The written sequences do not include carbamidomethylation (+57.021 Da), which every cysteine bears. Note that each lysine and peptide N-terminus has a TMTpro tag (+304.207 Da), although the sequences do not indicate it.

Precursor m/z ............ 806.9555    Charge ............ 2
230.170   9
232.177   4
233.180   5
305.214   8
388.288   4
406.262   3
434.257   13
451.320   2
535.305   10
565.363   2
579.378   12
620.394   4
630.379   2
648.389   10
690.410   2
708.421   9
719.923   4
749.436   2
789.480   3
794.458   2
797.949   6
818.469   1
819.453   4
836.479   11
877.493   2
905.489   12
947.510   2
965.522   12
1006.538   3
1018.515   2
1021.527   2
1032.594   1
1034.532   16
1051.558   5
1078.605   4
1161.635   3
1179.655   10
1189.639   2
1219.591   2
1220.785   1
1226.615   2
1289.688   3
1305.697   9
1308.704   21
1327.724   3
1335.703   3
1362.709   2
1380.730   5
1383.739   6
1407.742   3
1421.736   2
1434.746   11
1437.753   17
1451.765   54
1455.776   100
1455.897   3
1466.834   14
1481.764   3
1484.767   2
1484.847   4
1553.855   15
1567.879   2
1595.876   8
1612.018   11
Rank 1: ETIEQEKQ (99%)
Modifications: only the fixed ones
Formula: C57[13C]14H119N13[15N]4O24
Calculated mass: 1611.8965 Da
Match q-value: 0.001
Observed mass: 1611.896 Da
Stretches of unproven order: none
Matched peaks: y2+ +KQ = 579.378; y3+ +E = 708.421; y4+ +Q = 836.479; y5+ +E = 965.522; y6+ +I = 1078.605; y7+ +T = 1179.655; b1+ +E = 434.257; b2+ +T = 535.305; b3+ +I = 648.389; b5+ +EQ = 905.489; b6+ +E = 1034.532; b7+ +K = 1466.834; y3-H2O+ = 690.410; y4-H2O+ = 818.469; y4-NH3+ = 819.453; y5-H2O+ = 947.510; y7-H2O+ = 1161.635; b3-H2O+ = 630.379; a1+ = 406.262; a3+ = 620.394; a5+ = 877.493; a6+ = 1006.538; precursor-H2O++ = 797.949; intact tag = 305.214

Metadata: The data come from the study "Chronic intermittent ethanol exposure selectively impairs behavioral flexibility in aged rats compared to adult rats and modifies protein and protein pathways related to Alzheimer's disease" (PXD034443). Species: Rattus norvegicus. Protein digestion was performed with trypsin. Instrument | Q Exactive HF.